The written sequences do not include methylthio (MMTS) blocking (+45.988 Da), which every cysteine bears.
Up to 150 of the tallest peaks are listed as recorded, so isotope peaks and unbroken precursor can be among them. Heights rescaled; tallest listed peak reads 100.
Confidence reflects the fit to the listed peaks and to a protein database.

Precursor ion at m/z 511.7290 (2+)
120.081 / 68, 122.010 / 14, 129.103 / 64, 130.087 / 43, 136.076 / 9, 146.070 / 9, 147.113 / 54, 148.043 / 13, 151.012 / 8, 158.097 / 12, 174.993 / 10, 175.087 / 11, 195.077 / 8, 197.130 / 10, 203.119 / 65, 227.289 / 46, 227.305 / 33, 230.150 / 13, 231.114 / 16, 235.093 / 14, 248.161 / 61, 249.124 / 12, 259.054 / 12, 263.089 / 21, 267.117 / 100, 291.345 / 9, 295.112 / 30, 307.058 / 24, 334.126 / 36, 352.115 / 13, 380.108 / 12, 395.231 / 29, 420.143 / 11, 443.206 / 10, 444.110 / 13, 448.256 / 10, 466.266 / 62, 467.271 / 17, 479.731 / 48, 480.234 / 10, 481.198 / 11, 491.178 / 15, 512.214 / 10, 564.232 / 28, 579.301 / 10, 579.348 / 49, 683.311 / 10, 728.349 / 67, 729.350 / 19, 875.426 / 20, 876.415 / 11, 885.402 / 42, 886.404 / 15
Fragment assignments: 147.113 [y1 +K], 248.161 [y2 +T], 395.231 [y3 +F], 466.266 [y4 +A], 579.348 [y5 +I], 728.349 [y6 +C], 875.426 [y7 +F], 295.112 [b2 +M[Oxidation]F], 444.110 [b3 +C], 129.103 [y1-18], 130.087 [y1-17], 230.150 [y2-18], 448.256 [y4-18], 231.114 [b2-64], 380.108 [b3-64], 564.232 [b5-64], 267.117 [a2], 479.731 [parent-64(2+)], 235.093 [internal CI-28], 249.124 [internal FT], 263.089 [internal CI], 334.126 [internal CIA], 481.198 [internal FCIA], 120.081 [immonium F], 467.271 [y4 isotope], 480.234 [parent-64(2+) isotope], 729.350 [y6 isotope]
Peptide: M[Oxidation]FCIAFTK
Chance of being right: 99%
PTMs: oxidation on M1
Formula: C46H71N9O11S3
Bond coverage: 7 of 7
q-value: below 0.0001

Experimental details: The analysed material came from Arabidopsis thaliana. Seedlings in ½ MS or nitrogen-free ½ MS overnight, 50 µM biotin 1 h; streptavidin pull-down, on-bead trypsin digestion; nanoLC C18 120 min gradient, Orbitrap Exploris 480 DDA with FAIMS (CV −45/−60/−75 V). The sample: strain: Col-0; material: seedlings, 7-day-old; extract: streptavidin pull-down of biotinylated proteins, on-bead trypsin digest. The protease here was trypsin. Recorded with HCD fragmentation (instrument: Orbitrap Exploris 480).